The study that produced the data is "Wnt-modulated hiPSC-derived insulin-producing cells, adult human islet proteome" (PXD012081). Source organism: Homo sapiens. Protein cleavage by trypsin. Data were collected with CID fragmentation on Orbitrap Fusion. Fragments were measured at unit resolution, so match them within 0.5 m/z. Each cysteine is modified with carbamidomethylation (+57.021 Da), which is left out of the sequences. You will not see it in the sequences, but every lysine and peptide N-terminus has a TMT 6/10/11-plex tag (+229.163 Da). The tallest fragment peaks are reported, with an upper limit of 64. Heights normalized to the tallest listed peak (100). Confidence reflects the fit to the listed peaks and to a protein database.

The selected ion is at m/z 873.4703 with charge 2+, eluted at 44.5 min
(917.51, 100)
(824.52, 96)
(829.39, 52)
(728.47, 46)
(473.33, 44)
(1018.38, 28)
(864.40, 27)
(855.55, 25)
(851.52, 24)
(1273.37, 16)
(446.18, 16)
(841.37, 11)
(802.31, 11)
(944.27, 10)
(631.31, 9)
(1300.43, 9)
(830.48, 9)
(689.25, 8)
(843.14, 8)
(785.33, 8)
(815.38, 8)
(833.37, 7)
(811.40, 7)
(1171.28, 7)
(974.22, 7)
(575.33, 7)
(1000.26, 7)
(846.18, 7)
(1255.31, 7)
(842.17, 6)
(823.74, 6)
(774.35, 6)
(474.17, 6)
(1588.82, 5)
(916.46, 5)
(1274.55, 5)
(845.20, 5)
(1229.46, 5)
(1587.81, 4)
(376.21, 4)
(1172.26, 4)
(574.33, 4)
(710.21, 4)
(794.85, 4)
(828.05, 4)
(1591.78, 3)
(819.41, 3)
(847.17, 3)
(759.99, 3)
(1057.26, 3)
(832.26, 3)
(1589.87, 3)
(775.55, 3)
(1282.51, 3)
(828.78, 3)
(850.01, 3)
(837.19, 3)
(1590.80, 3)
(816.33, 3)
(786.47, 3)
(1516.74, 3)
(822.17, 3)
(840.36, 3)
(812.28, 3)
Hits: {"TDENIDTPGTPK": 0.99}
Molecular formula: C69[13C]8H126N16[15N]2O27
Theoretical neutral mass: 1744.9249 Da
Backbone bonds with an ion: 10 of 11
Protein match: Aftiphilin (AFTPH, Q6ULP2)
Position in protein: 608-619
Organism: Homo sapiens
Order not fixed by the main ion series: T1-D2
Interpreted peaks:
  376.21 y1
  446.18 b2
  473.33 y2
  474.17 y2 M+1
  574.33 y3
  575.33 b3
  631.31 y4
  689.25 b4
  728.47 y5
  774.35 a5
  785.33 b5-NH3
  786.47 b5-NH3 M+1
  802.31 b5
  811.40 y6-H2O
  829.39 y6
  830.48 y6 M+1
  864.40 prec-H2O++
  917.51 b6
  944.27 y7
  1000.26 b7-H2O
  1018.38 b7
  1273.37 b10
  1274.55 b10 M+1
  1282.51 y10-H2O
  1300.43 y10